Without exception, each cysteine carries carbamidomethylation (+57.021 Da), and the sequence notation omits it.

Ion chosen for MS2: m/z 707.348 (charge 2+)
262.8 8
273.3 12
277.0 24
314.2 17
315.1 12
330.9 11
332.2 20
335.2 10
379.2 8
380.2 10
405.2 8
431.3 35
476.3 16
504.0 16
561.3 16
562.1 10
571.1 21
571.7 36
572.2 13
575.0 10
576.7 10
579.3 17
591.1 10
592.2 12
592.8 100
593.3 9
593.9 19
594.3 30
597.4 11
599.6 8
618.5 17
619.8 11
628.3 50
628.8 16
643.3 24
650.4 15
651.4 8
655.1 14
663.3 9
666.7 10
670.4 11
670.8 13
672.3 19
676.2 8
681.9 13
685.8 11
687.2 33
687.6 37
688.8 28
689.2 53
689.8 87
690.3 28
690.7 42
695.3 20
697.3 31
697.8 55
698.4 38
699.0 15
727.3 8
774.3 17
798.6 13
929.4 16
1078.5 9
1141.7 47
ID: ASNPDLEPADKEK
Est. probability: 90%
PTMs: none
Formula: C59H96N16O24
Calculated monoisotopic mass: 1412.6783 Da
Matched intensity: 18%
Bonds covered: 4 of 12
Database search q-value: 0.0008
Precursor neutral mass: 1412.681 Da
Order taken from the database: A1-S2, P4-D5, L6-E7, P8-K13
Matched peaks: [(687.6, "y6"), (929.4, "y8"), (1141.7, "y10"), (571.7, "y10²⁺"), (628.3, "y11²⁺"), (273.3, "b3"), (727.3, "b7"), (698.4, "p-H2O²⁺")]

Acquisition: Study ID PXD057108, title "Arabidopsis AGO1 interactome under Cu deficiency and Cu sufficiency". Biological source: Arabidopsis thaliana. The study searches for proteins interacting with ARGONAUTE 1 (AGO1) in Arabidopsis seedlings grown under copper deficiency or copper sufficiency. Twin-Strep-tagged AGO1 complexes from independent transgenic lines were affinity purified and identified by tandem MS, with a TST-GFP line as a control for nonspecific binding. Digestion protease: trypsin. Precursors were fragmented using CID; instrument: Orbitrap Fusion. Expect fragment mass errors of up to 0.5 m/z.